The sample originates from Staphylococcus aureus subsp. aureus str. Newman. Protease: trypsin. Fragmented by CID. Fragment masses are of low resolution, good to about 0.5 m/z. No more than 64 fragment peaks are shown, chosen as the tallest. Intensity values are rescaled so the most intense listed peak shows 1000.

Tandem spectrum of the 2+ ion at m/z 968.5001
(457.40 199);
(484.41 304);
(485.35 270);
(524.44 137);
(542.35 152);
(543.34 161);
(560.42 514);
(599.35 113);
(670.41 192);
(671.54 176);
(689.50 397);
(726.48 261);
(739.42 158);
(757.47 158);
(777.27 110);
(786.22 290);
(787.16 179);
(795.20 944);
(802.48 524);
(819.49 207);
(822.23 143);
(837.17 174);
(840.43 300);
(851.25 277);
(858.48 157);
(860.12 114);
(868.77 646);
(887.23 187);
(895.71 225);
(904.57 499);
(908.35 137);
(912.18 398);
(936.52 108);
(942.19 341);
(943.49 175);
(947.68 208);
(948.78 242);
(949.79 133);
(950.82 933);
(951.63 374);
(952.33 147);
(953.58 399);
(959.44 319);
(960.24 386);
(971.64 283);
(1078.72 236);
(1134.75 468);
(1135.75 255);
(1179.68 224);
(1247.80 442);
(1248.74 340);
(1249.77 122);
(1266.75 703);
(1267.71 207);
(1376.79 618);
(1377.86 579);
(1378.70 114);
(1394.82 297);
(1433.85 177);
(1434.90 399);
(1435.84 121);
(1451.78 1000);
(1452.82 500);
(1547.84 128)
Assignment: LSFHGQSTIYLEGNNKK, 99%
Mods: none; Chemical formula: C86H134N24O27; Theoretical neutral mass: 1934.9850 Da; Share of listed intensity explained: 66%; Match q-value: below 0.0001; Taxon: Staphylococcus aureus; Neutral mass: 1934.986 Da; Residues the ladder does not order: N15-K16
Matched peaks: 457.40 a4, 524.44 b5-H2O, 542.35 b5, 543.34 y5-NH3, 560.42 y5, 670.41 b6, 689.50 y6, 726.48 y13++, 739.42 b7-H2O, 757.47 b7, 795.20 y14++, 802.48 y7, 840.43 b8-H2O, 858.48 b8, 868.77 y15++, 895.71 b16++, 912.18 y16++, 947.68 y8-H2O, 953.58 b9-H2O, 959.44 p-H2O++, 971.64 b9, 1078.72 y9, 1134.75 b10, 1135.75 b10 isotope, 1179.68 y10, 1247.80 b11, 1248.74 b11 isotope, 1266.75 y11, 1267.71 y11 isotope, 1376.79 b12, 1377.86 b12 isotope, 1394.82 y12, 1433.85 b13, 1451.78 y13, 1452.82 y13 isotope, 1547.84 b14